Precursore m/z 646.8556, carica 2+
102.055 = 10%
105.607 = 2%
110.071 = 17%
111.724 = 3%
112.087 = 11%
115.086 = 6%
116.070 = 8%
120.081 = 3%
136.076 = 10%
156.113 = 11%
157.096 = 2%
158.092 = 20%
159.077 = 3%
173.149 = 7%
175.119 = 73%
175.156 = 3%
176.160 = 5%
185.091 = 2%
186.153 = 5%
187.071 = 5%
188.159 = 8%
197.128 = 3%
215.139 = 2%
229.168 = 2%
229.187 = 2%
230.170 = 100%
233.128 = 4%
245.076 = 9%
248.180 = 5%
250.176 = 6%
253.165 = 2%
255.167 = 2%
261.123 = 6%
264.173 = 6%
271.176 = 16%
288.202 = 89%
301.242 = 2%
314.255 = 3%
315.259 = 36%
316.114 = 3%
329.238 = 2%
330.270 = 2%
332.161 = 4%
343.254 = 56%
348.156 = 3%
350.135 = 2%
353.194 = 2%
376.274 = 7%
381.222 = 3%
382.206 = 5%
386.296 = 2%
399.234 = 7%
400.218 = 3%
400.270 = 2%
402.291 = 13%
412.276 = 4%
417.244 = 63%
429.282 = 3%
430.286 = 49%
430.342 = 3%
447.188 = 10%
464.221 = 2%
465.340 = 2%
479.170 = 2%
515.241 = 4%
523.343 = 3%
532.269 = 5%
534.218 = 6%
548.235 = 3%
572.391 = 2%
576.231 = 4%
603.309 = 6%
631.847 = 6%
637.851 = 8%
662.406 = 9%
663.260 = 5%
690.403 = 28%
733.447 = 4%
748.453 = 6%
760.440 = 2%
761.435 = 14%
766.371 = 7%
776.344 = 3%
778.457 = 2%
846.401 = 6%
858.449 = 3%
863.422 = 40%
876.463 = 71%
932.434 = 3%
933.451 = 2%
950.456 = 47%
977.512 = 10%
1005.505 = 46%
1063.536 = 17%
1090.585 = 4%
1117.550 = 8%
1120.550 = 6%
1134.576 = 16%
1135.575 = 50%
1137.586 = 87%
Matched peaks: 175.119 [y1 +R], 288.202 [y2 +L], 417.244 [y3 +E], 532.269 [y4 +D], 603.309 [y5 +A], 766.371 [y6 +Y], 863.422 [y7 +P], 950.456 [y8 +S], 343.254 [b1 +(+229.16)-L], 430.286 [b2 +S], 690.403 [b4 +PY], 761.435 [b5 +A], 876.463 [b6 +D], 1005.505 [b7 +E], 158.092 [y1-NH3], 271.176 [y2-NH3], 399.234 [y3-H2O], 400.218 [y3-NH3], 515.241 [y4-NH3], 846.401 [y7-NH3], 412.276 [b2-H2O], 858.449 [b6-H2O], 315.259 [a1], 402.291 [a2], 662.406 [a4], 733.447 [a5], 977.512 [a7], 637.851 [precursor-H2O²⁺], 157.096 [int. SP-CO], 159.077 [int. AD-CO], 185.091 [int. SP], 187.071 [int. AD], 233.128 [int. PY-CO], 245.076 [int. DE], 261.123 [int. PY], 316.114 [int. ADE], 332.161 [int. PYA], 348.156 [int. SPY], 350.135 [int. YAD], 447.188 [int. PYAD], 576.231 [int. PYADE], 102.055 [Imm-E], 112.087 [Imm-R-NH3], 136.076 [Imm-Y], 230.170 [whole tag]
Candidate sequences: {"(+229.16)-LSPYADELR": "99%"}
Modifications: a TMT 6/10/11-plex tag on the N-terminus
Calculated monoisotopic mass: 1291.6975 Da
Precursor error: -0.7 ppm
Share of listed intensity explained: 71%
Bonds covered: 8 of 8
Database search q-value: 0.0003
Measured neutral mass: 1291.697 Da
Order taken from the database: none

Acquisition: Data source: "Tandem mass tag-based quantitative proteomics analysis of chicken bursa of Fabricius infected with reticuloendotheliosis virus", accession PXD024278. Species of origin: Gallus gallus. The study examines how reticuloendotheliosis virus infection changes the proteome of the chicken bursa of Fabricius over time. Uninfected control chickens were compared with chickens 7, 14, 21 and 28 days after intraperitoneal infection, three chickens per group, using TMT labelling with all groups pooled in each multiplexed set. The digestion used trypsin. Instrument used: Q Exactive Plus. Fragmentation used: HCD.